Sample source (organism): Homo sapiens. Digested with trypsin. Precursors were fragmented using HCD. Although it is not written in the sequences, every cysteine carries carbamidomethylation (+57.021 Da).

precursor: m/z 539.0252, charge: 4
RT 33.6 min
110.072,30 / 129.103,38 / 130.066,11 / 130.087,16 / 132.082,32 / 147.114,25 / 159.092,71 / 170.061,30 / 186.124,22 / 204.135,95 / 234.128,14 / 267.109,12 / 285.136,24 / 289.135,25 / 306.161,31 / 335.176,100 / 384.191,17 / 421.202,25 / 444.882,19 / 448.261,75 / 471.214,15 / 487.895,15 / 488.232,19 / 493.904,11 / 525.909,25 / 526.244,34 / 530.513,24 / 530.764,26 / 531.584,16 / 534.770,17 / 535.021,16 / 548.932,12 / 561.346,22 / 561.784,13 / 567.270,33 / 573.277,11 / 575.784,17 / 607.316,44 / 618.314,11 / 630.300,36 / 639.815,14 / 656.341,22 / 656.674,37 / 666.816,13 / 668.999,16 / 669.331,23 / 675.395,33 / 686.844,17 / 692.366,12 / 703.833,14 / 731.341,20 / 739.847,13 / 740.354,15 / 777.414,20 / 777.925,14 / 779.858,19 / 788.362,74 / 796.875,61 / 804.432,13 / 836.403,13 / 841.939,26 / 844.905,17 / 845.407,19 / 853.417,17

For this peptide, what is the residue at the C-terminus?
Residue: lysine (K).

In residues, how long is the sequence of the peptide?
Number of residues: 18.

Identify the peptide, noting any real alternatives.
WFHEGLSRHQAENLLMGK (prob. 99%)

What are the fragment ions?
  147.114 y1
  204.135 y2
  335.176 y3
  448.261 y4
  561.346 y5
  675.395 y6
  804.432 y7
  692.366 y12^2
  777.414 y14^2
  841.939 y15^2
  607.316 y16^3
  656.341 y17^3
  471.214 b3
  575.784 b9^2
  384.191 b9^3
  639.815 b10^2
  739.847 b12^2
  796.875 b13^2
  531.584 b13^3
  853.417 b14^2
  129.103 y1-H2O
  130.087 y1-NH3
  186.124 y2-H2O
  567.270 b9-NH3^2
  666.816 b11-NH3^2
  731.341 b12-NH3^2
  788.362 b13-NH3^2
  844.905 b14-NH3^2
  306.161 a2
  534.770 p-NH3^4
  267.109 int HE
  285.136 int FH
  110.072 immonium H
  159.092 immonium W
  535.021 p-NH3^4 isotope
  656.674 y17^3 isotope
  740.354 b12^2 isotope
  845.407 b14-NH3^2 isotope

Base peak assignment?
Ion: y3. m/z: 335.176. Corresponds to the last 3 residues (MGK), charge 1+.

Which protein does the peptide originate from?
GRB2-related adapter protein 2 (GRAP2, O75791), residues 58 to 75.

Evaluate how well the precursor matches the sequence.
The expected m/z is 539.0232, making the error +3.7 ppm.